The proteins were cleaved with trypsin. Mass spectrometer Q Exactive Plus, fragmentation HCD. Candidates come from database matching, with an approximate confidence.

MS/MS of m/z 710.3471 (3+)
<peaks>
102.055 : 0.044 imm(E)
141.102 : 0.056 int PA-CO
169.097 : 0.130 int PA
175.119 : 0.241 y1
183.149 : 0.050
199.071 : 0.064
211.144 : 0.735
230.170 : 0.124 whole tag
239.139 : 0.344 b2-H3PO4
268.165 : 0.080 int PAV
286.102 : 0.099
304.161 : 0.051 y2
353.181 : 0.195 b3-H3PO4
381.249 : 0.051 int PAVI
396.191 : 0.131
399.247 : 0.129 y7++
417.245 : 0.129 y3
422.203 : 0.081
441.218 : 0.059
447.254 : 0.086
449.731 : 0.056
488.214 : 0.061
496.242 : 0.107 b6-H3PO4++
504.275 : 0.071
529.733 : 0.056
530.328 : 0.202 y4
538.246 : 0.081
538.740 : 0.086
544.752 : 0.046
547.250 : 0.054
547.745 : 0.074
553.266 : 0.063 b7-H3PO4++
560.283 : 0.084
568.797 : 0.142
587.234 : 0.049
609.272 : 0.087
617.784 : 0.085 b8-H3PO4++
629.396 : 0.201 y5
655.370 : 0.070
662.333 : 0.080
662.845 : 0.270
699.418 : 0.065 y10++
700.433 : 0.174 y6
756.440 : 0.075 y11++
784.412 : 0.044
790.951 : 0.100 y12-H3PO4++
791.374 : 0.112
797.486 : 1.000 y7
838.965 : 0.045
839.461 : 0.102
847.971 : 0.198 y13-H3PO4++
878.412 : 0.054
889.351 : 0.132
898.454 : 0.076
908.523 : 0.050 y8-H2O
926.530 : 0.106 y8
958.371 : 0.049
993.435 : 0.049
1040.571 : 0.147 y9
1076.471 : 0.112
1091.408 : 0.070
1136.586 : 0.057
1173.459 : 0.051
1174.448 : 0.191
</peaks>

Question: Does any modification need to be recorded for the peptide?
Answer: Yes, acetylation on the N-terminus, phosphorylation on T1, phosphorylation on S4 and a TMT 6/10/11-plex tag on K6.

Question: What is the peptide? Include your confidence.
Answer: (+42.01)-T(+79.97)LNS(+79.97)NK(+229.16)NEPAVILER, probability 0.99